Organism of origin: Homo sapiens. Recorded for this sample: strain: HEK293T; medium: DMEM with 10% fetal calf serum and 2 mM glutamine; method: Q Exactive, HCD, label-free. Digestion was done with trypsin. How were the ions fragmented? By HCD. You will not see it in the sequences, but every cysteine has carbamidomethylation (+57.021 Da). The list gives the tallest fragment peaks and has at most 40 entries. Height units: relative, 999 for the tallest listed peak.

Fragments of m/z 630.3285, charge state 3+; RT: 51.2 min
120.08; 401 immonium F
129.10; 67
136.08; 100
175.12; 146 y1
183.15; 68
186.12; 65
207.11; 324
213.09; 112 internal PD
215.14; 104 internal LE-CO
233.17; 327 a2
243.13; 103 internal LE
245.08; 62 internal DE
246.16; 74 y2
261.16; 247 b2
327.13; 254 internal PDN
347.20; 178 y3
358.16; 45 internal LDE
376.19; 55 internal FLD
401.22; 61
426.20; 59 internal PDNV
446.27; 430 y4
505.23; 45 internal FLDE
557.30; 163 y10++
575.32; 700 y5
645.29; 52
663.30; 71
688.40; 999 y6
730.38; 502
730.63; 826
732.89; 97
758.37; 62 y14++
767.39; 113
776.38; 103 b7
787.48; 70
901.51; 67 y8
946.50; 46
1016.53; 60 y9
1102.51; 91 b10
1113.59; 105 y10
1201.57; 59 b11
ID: IFLDESAPDNVLEVTAR
Match confidence: 0.99
Chemical formula: C83H133N21O29 | Calculated mass: 1887.9578 Da | Intensity explained: 67% | Backbone bonds with an ion: 12 of 16 | Source protein: E3 ubiquitin-protein ligase HECTD1 (HECTD1, Q9ULT8) | Precursor neutral mass: 1887.964 Da | Residues the ladder does not order: I1-F2, D4-A7